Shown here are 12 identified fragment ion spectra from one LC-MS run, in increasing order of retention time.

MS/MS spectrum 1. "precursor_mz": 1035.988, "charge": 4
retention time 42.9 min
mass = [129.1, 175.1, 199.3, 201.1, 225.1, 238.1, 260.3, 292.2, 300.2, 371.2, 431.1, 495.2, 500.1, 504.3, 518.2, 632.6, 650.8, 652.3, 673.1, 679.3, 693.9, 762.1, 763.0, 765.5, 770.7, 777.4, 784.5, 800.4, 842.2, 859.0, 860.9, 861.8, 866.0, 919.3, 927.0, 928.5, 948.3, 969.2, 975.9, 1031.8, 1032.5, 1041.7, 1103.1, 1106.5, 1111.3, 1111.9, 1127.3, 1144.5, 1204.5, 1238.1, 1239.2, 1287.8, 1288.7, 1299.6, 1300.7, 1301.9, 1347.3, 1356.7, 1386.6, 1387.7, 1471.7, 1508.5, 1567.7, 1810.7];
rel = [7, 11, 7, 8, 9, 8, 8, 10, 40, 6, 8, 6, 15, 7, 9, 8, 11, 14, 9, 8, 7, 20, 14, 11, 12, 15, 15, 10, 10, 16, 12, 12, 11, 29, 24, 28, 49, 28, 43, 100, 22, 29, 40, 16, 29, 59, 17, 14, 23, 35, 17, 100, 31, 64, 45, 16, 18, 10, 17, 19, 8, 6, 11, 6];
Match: [Acetyl]-SLGMSYKPNPNAQHPASNPGLQAGSAHSPSTSMASTAQYR - highly likely
Interpreted peaks:
y1	175.1
y12	1299.6
y13	1386.6
y13^2	693.9
y22^2	1103.1
y26^2	1287.8
y26^3	859.0
y33^3	1111.9
b3	300.2
b4	431.1
b5	518.2
b12^2	652.3
b14	1567.7
b14^2	784.5
b27^3	919.3
b28^3	948.3
y27-H2O^2	1347.3
b2-H2O	225.1
b5-H2O	500.1
b18^2 or y19^2	969.2
parent-H2O^4	1031.8
y12+i	1300.7

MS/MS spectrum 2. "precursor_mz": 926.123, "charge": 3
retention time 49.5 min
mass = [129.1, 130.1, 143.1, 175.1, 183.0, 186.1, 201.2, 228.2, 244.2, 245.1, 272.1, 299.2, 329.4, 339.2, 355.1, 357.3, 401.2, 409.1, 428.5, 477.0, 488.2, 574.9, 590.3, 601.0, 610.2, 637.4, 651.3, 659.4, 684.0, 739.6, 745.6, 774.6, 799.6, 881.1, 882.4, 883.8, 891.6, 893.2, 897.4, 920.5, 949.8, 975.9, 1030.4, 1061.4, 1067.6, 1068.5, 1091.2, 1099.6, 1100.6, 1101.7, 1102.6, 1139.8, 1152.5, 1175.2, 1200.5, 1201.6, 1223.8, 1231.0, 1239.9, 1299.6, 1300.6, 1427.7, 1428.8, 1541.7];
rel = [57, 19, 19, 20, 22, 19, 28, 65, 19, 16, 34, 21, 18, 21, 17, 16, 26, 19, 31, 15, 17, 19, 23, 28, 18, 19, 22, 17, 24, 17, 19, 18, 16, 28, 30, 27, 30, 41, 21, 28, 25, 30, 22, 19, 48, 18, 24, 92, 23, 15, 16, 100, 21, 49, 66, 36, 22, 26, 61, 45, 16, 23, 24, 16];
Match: GVAAEAGSGQMNYIQVTPQEKEAIER - highly likely
Interpreted peaks:
y1	175.1
y4	488.2
y6	745.6
y9	1099.6
y10	1200.5
y11	1299.6
y12	1427.7
y18^2	1067.6
y20^2	1139.8
y21^2	1175.2
y22^2	1239.9
b3	228.2
b4	299.2
b15^2	739.6
a2	129.1
parent-H2O^3	920.5
y9+i	1100.6
y10+i	1201.6
y11+i	1300.6
y12+i	1428.8

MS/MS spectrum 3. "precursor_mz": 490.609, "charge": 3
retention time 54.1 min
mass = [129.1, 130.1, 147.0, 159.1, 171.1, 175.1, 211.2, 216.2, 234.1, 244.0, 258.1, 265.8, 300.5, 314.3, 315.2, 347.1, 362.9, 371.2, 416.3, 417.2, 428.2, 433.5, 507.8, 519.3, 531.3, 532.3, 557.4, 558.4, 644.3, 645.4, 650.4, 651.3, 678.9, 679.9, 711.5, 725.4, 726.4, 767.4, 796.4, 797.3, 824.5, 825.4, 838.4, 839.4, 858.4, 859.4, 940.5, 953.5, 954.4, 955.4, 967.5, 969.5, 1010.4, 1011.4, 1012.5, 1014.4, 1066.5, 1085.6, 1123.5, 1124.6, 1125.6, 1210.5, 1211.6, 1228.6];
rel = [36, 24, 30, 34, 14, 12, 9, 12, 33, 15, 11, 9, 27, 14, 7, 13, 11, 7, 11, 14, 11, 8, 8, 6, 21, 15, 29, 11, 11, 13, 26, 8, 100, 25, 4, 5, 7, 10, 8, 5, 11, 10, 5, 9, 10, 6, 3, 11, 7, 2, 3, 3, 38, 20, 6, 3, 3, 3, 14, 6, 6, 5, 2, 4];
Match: LGWVRPELGDLSK - almost certain
Interpreted peaks:
y1	147.0
y2	234.1
y3	347.1
y5	519.3
y8	858.4
y9	1014.4
y9^2	507.8
y10^2	557.4
y11^2	650.4
y12^2	678.9
b2	171.1
b7	838.4
b10	1123.5
y1-H2O	129.1
y2-H2O	216.2
a4 or y11-H2O^3	428.2
imm(W)	159.1
y8+i	859.4
b10+i	1124.6

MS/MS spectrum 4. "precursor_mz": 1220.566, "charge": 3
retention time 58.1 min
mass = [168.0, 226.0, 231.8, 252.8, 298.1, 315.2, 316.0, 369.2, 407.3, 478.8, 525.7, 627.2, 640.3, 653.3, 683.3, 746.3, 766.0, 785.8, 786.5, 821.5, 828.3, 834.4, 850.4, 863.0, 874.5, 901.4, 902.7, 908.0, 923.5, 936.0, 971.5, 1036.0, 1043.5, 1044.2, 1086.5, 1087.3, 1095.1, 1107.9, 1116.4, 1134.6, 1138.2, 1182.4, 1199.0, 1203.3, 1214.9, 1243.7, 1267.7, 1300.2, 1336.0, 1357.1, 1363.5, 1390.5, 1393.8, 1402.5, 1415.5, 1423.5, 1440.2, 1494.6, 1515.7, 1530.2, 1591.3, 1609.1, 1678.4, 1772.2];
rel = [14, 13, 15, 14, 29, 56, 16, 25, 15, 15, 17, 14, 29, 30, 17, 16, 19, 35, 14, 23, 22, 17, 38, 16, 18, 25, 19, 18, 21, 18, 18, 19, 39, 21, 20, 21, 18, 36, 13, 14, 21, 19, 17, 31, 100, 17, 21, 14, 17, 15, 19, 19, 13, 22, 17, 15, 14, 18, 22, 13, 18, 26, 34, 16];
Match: QGEESGSAQDTENLEGETVEFQEDKTPAPLQPAK - highly likely
Interpreted peaks:
y6	653.3
y8	821.5
y14^2	785.8
y15^2	850.4
y19^2	1043.5
y20^2	1107.9
y24^2	1336.0
y25^2	1393.8
y29^3	1044.2
b8	746.3
b2-H2O	168.0
b3-NH3 or y3-NH3	298.1
y3 or b3	315.2
y30^2 or b30^2	1609.1
parent-H2O^3	1214.9

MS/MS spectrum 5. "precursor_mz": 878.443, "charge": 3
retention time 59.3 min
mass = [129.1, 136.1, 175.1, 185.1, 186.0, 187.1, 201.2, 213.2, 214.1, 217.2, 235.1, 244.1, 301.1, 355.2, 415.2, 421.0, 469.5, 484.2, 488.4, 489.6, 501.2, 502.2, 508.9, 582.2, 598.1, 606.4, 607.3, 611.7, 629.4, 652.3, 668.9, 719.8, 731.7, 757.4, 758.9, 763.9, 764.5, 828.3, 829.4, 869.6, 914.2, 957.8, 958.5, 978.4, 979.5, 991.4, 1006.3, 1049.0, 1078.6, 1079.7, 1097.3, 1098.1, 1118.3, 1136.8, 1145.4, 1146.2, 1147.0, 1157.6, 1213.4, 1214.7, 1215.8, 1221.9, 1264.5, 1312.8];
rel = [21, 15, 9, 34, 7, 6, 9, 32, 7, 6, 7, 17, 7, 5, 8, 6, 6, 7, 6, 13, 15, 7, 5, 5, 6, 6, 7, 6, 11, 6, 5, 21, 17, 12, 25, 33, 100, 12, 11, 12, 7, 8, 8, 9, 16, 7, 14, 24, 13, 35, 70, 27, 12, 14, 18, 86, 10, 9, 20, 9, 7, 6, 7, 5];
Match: VLMPPGGGSSFSFGVGEAQAQQPTRK - highly likely
Interpreted peaks:
y4	501.2
y5	629.4
y6	757.4
y7	828.3
y11	1213.4
y14^2	758.9
y19^2	991.4
y22^2	1097.3
y22^3	731.7
y23^2	1145.4
y23^3	764.5
b2	213.2
b7	652.3
b13	1264.5
y4-NH3	484.2
a2	185.1
y4+i	502.2

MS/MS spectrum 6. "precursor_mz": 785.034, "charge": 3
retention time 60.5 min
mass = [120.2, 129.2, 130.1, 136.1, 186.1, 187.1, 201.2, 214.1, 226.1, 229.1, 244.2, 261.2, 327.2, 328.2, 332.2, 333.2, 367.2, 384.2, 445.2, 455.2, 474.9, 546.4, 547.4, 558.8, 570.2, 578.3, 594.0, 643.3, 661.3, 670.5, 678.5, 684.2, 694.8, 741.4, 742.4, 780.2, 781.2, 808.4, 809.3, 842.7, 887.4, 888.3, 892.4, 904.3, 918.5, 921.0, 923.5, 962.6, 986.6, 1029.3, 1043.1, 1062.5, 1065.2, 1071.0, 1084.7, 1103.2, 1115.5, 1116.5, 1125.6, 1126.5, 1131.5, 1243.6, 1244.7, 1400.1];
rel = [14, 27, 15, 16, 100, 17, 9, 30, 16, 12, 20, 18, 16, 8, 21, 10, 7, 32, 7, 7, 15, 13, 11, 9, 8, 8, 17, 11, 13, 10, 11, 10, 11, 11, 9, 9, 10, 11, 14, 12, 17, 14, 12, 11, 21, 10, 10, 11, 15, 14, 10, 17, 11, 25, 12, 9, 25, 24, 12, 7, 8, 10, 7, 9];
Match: NVNNEVHFFENSNFDTIANK - almost certain
Interpreted peaks:
y2	261.2
y3	332.2
y4	445.2
y5	546.4
y6	661.3
y7	808.4
y14^2	842.7
y15^2	892.4
y18^2	1071.0
b2	214.1
y1-H2O	129.2
y2-NH3	244.2
y6-H2O	643.3
a2	186.1
b15^2 or y8-H2O	904.3
imm(F)	120.2

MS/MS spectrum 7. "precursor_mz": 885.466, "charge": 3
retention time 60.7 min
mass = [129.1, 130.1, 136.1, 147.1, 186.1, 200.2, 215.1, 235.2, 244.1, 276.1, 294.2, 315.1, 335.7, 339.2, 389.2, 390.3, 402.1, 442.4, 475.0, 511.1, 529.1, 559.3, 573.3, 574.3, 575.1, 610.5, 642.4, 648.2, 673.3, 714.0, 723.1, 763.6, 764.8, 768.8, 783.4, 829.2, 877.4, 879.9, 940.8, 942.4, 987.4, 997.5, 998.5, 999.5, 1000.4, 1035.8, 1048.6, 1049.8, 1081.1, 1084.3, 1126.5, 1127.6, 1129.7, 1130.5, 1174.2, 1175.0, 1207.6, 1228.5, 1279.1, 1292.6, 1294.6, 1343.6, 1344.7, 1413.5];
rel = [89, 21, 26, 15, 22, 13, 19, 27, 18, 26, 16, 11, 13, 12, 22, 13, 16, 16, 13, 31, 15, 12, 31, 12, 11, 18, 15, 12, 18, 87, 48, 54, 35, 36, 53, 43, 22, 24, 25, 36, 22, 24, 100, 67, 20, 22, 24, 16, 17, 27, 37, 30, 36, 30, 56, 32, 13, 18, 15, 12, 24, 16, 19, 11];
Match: NRSNTPITLEGKDVMPEVNAVLEK - almost certain
Interpreted peaks:
y1	147.1
y2	276.1
y3	389.2
y5	559.3
y6	673.3
y9	998.5
y10	1129.7
y11	1228.5
y12	1343.6
b2^2	136.1
b5	573.3
b6^2	335.7
b7	783.4
b9	997.5
b10	1126.5
b13^2	714.0
b14^2	763.6
b17^2	942.4
b19^2	1048.6
b20^2	1084.3
b20^3	723.1
y1-H2O	129.1
b15^2 or y15^2	829.2
b5+i	574.3
y9+i	999.5
b10+i	1127.6
y10+i	1130.5

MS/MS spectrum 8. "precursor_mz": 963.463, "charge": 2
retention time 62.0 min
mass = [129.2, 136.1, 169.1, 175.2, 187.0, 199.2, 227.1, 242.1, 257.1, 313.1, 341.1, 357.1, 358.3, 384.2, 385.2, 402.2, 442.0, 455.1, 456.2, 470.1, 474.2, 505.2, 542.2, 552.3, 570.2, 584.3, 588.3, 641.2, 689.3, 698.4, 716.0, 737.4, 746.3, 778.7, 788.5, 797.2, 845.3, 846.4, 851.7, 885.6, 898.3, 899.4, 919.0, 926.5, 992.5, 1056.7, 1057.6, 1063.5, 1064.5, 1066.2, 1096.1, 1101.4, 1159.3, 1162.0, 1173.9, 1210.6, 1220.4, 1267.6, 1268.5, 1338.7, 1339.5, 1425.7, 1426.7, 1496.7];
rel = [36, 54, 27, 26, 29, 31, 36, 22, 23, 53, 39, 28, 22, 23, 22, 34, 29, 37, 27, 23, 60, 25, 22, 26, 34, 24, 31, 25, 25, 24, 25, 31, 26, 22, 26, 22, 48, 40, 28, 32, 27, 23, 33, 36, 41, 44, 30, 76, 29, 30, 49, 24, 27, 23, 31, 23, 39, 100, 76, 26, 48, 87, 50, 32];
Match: VDGSAASAGFAFGVTNPTEK - almost certain
Interpreted peaks:
y4	474.2
y6	689.3
y7	788.5
y8	845.3
y9	992.5
y10	1063.5
y11	1210.6
y12	1267.6
y13	1338.7
y14	1425.7
y15	1496.7
y1-H2O	129.2
b4-H2O	341.1
b7-H2O	570.2
b8-H2O	641.2
a2	187.0
y5 or b7	588.3
y10+i	1064.5
y12+i	1268.5
y14+i	1426.7

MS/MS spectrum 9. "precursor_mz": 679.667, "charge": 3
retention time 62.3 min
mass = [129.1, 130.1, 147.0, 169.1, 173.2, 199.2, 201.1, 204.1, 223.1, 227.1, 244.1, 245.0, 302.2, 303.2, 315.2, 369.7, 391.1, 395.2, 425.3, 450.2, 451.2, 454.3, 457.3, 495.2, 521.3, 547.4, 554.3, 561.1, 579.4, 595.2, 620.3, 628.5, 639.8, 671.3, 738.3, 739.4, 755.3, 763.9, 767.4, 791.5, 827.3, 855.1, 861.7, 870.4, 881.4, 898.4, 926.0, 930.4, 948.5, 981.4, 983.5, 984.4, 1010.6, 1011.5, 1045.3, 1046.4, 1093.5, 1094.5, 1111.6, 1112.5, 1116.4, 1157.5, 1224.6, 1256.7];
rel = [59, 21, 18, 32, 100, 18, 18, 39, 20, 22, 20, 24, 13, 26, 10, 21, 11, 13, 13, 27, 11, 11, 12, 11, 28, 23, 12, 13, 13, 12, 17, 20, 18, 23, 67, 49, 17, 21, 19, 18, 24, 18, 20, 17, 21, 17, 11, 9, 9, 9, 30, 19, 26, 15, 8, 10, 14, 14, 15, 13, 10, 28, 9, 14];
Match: EDAPVGPFLQNMPSEHIR - highly likely
Interpreted peaks:
y3	425.3
y4	554.3
y6	738.3
y6^2	369.7
y8	983.5
y9	1111.6
y10	1224.6
y15^2	861.7
b2	245.0
b2-H2O	227.1
y8+i	984.4
y9+i	1112.5

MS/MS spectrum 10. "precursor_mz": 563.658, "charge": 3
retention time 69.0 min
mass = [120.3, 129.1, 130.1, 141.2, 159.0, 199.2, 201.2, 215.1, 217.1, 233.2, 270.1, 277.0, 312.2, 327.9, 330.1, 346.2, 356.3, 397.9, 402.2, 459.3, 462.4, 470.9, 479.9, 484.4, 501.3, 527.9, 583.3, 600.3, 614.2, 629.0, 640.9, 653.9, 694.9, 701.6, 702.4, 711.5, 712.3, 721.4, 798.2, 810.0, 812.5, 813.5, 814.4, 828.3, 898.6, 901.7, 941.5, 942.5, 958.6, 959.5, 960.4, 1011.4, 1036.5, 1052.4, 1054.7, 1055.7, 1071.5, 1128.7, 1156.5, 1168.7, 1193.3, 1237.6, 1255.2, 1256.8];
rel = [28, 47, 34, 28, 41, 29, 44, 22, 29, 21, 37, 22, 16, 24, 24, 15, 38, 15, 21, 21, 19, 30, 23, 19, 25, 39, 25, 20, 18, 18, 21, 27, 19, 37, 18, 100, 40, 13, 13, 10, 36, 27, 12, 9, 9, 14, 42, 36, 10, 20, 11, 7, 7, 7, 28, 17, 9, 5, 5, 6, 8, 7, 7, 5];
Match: ASEFSLLETPLVVRK - almost certain
Interpreted peaks:
y3	402.2
y4	501.3
y6	711.5
y6^2	356.3
y7	812.5
y8	941.5
y9	1054.7
y9^2	527.9
y12^2	701.6
b2	159.0
y1-H2O	129.1
y7-H2O^2	397.9
y9-H2O	1036.5
b3-H2O	270.1
y6+i	712.3
y9+i	1055.7

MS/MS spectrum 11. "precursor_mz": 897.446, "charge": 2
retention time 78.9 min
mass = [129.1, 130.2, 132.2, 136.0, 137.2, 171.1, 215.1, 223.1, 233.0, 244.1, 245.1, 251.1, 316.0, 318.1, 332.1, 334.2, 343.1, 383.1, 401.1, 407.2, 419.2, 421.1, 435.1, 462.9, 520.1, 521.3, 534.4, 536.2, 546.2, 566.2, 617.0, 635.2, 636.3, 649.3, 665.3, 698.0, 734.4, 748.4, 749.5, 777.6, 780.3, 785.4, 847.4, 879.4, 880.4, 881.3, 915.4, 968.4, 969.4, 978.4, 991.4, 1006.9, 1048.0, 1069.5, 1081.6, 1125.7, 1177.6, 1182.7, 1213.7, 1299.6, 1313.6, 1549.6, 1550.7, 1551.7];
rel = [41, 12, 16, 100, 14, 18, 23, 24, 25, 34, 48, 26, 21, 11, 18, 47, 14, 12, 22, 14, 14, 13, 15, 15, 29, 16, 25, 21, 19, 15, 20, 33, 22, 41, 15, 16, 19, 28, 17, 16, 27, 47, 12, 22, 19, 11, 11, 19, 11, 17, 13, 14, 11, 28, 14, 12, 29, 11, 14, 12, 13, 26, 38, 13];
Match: YSTETSFVVDKYEIL - almost certain
Interpreted peaks:
y1	132.2
y2	245.1
y5	665.3
y6	780.3
y7	879.4
y8	978.4
y9	1125.7
y11	1313.6
b2	251.1
b8	915.4
b13	1549.6
b2-H2O	233.0
b3-H2O	334.2
a2	223.1

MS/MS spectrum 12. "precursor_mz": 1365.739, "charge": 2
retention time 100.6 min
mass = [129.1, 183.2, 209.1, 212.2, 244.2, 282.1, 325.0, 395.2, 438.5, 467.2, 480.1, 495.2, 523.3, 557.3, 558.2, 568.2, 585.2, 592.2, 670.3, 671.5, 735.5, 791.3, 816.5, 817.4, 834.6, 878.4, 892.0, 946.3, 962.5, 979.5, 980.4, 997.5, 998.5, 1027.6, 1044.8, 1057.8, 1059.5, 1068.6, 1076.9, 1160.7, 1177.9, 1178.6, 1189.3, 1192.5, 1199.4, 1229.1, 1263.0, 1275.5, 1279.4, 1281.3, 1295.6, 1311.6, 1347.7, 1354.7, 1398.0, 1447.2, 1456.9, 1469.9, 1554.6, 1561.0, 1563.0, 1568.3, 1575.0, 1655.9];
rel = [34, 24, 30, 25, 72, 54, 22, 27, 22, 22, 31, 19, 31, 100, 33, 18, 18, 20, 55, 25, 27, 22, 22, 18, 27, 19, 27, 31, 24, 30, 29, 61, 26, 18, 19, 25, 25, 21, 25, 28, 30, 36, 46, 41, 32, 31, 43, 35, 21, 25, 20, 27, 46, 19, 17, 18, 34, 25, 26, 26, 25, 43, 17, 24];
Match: VVPIAIQLNQTPGEENPIFLPTDPK - highly likely
Interpreted peaks:
y2	244.2
y5	557.3
y6	670.3
y9	1027.6
y13	1456.9
y16^2	892.0
b5	480.1
b8	834.6
b11	1177.9
y1-H2O	129.1
b8-H2O	816.5
b10-NH3	1059.5
b11-NH3	1160.7
y5+i	558.2

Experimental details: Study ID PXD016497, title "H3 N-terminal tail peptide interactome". This one is from Xenopus laevis. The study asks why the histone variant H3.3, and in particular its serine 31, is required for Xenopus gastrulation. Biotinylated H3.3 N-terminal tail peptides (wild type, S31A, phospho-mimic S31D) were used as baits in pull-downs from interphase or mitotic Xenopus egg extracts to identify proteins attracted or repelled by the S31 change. Conditions of this sample: material: egg extract; extract: biotinylated H3.3 N-terminal tail peptide pull-down, streptavidin beads. The peptides come from proteins digested with trypsin. Spectra were recorded on Orbitrap Fusion using HCD fragmentation. Low-resolution MS/MS; allow 0.5 m/z on fragment masses.